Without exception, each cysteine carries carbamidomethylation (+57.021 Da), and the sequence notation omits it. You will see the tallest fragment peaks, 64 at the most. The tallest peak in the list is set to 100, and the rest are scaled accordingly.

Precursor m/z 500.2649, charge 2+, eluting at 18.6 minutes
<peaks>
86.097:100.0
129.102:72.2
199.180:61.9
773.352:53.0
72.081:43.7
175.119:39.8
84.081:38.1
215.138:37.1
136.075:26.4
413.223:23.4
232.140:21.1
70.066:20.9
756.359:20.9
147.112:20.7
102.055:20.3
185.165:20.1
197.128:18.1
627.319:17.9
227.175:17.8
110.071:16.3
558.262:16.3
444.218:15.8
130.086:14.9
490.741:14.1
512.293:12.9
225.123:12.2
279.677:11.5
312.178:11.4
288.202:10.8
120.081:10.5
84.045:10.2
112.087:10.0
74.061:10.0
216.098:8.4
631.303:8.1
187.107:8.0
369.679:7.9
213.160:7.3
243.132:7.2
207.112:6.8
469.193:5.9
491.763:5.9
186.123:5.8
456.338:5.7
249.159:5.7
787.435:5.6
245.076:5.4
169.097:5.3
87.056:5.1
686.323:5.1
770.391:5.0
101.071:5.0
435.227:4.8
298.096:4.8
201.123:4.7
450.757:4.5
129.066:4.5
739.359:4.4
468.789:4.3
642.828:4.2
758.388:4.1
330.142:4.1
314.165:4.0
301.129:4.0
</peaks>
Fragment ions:
* 175.119 = y1+ +R
* 232.140 = y2+ +G
* 444.218 = y4+ +PD
* 558.262 = y5+ +N
* 686.323 = y6+ +Q
* 773.352 = y7+ +S
* 227.175 = b2+ +LI
* 330.142 = y3-NH3+
* 199.180 = a2+
* 70.066 = imm. P
* 84.045 = imm. Q-NH3
* 86.097 = imm. L/I
* 87.056 = imm. N
* 101.071 = imm. Q
* 112.087 = imm. R-NH3
Proposed sequence: LISQNPDGR
Reliability: almost certain
Elemental formula: C41H70N14O15 | Explained intensity: 38% | Cleavages seen: 6 of 8 | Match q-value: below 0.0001 | Species: Nasonia vitripennis | Precursor neutral mass: 998.515 Da

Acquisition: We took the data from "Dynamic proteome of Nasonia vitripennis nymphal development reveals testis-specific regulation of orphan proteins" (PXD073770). In terms of species, the sample is from Nasonia vitripennis. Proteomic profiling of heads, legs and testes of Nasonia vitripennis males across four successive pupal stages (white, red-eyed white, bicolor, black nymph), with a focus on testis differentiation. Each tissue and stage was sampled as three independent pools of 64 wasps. Digestion enzyme: trypsin. These spectra were measured on Q Exactive HF.